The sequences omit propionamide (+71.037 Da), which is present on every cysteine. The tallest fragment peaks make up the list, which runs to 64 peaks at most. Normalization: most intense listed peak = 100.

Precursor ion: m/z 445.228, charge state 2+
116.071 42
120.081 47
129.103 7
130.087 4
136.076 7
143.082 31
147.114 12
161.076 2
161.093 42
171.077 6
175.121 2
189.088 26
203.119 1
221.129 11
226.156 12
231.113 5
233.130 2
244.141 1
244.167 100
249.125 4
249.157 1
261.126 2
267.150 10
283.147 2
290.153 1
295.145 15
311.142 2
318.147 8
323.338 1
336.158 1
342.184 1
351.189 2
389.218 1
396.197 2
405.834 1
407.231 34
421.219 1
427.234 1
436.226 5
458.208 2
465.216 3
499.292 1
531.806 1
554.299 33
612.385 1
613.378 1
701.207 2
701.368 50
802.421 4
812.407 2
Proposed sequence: STFFYPK [secure, 99%]
Calculated monoisotopic mass: 888.4382 Da
Backbone bonds with an ion: 6 of 6
Neutral mass: 888.441 Da
Peak labels:
mz,ion
120.081,imm. F
129.103,y1-H2O+
130.087,y1-NH3+
136.076,imm. Y
147.114,y1+
161.093,a2+
171.077,b2-H2O+
189.088,b2+
221.129,internal TF-CO
226.156,y2-H2O+
231.113,internal TF-H2O
233.130,internal YP-CO
244.167,y2+
249.125,internal TF
261.126,internal YP
267.150,internal FF-CO
283.147,internal FY-CO
295.145,internal FF
311.142,internal FY
318.147,b3-H2O+
336.158,b3+
351.189,y5++
389.218,y3-H2O+
396.197,internal TFF
407.231,y3+
436.226,precursor-H2O++
458.208,internal FFY
465.216,b4-H2O+
554.299,y4+
701.368,y5+
802.421,y6+

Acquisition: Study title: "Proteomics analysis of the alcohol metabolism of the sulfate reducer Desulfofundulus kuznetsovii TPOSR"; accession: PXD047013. organism=Desulfofundulus sp. TPOSR. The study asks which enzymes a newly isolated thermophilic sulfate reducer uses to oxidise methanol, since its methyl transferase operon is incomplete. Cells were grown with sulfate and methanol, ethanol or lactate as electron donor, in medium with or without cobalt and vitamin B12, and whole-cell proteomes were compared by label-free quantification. The sample: strain: TPOSR (DSM 110707); genome: GCF_011393055.1; material: cells; treatment: lactate (20 mM) as electron donor; time: mid-exponential phase. Protease used: trypsin. Instrument: Orbitrap Exploris 480, HCD.